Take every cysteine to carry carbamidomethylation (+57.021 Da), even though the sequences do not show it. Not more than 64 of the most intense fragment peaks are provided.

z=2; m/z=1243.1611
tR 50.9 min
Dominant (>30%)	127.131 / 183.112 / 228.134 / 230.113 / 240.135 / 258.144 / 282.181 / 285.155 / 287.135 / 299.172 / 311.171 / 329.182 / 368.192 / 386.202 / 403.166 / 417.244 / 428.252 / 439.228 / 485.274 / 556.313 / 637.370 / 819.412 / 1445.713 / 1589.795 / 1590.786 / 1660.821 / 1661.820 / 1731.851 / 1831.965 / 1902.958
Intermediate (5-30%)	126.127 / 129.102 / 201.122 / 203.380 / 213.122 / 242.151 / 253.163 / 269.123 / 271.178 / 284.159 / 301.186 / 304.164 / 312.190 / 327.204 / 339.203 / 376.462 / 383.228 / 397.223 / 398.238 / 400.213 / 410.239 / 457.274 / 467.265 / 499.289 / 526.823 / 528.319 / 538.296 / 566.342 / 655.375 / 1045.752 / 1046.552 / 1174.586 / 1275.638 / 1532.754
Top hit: AGVVTGVAVAAGSAVTQGAVLCELRE
Estimated confidence: very strong, 98%
Alternative assignments: none
Modifications: only the fixed ones
Chemical formula: C105H181N31O36S
Monoisotopic mass: 2484.3006 Da
Share of listed intensity explained: 57%
Cleavages seen: 15 of 25
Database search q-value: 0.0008
Source protein: Biotin-dependent acyl-coenzyme A carboxylase alpha3 subunit (KCV87_23990, A0AA45L456)
Location: 563-588
Taxon: Actinosynnema pretiosum
Observed mass: 2484.308 Da
Order not fixed by the main ion series: A1-V3, V7-A8, A14-V15, Q17-V20, L21-E23, R25-E26
Interpreted peaks:
  304.164 y2
  417.244 y3
  819.412 y6
  1174.586 y10
  1275.638 y11
  1445.713 y13
  1532.754 y14
  1589.795 y15
  1660.821 y16
  1731.851 y17
  228.134 b3
  327.204 b4
  428.252 b5
  485.274 b6
  655.375 b8
  287.135 y2-NH3
  400.213 y3-NH3
  410.239 b5-H2O
  467.265 b6-H2O
  637.370 b8-H2O
  457.274 a6
  240.135 internal VTG-H2O
  242.151 internal AVA
  258.144 internal VTG
  299.172 internal VAAG
  311.171 internal VTQ-H2O
  329.182 internal VTQ
  386.202 internal VTQG
  403.166 internal LCE
  1590.786 y15 isotope
  1661.820 y16 isotope

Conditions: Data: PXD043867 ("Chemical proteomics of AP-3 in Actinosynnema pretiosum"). organism=Actinosynnema pretiosum. The study asks which proteins of the ansamitocin P-3 (AP-3) producer Actinosynnema pretiosum bind its own product. Cell lysates were photo-crosslinked with an AP-3-derived diazirine-alkyne probe (QG-YNE) or a control probe lacking AP-3 (dead-YNE), enriched on streptavidin, and compared by TMT 2-plex in three assays with different UV exposure times. Conditions of this sample: strain: ATCC 31280; material: mycelium cell lysate; genotype: wild type; extract: photoaffinity probe pull-down, streptavidin enrichment; tmt mix: dead-YNE control probe (126) and QG-YNE AP-3 probe (127). Protein cleavage by trypsin. Tandem mass spectra were obtained on Orbitrap Fusion Lumos by means of HCD fragmentation.